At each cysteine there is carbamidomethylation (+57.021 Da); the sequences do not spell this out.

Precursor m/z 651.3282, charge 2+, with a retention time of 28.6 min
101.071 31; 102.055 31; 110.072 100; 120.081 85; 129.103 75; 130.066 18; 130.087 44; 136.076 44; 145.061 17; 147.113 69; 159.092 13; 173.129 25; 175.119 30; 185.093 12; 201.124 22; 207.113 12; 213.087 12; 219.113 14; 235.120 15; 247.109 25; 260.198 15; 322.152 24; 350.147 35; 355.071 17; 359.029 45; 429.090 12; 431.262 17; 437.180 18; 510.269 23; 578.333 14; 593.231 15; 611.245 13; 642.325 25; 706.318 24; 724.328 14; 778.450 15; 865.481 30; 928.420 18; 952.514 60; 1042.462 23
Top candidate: [Delta:H(2)C(2)]-EGHSSSLFGNIK
Probability: 90%
Other possibilities: none in contention
Mods: an acetaldehyde adduct on the N-terminus
Error: +0.5 ppm
Matched intensity: 73%
Backbone bonds with an ion: 10 of 11
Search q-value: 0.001
Observed mass: 1300.642 Da
Order not shown by the fragments: E1-G2
Ions assigned:
y1 +K 147.113
y2 +I 260.198
y4 +GN 431.262
y5 +F 578.333
y7 +SL 778.450
y8 +S 865.481
y9 +S 952.514
b2 +[Delta:H(2)C(2)]-EG 213.087
b3 +H 350.147
b4 +S 437.180
b6 +SS 611.245
b7 +L 724.328
b9 +FG 928.420
b10 +N 1042.462
y1-H2O 129.103
y1-NH3 130.087
b6-H2O 593.231
b7-H2O 706.318
a2 185.093
a3 322.152
p-H2O(2+) 642.325
int. SL-CO 173.129
int. SL 201.124
immonium E 102.055
immonium H 110.072
immonium F 120.081

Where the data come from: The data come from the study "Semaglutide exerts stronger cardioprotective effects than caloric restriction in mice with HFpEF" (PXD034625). The sample derives from Mus musculus. Proteins were subjected to digestion with trypsin. Fragmentation: HCD.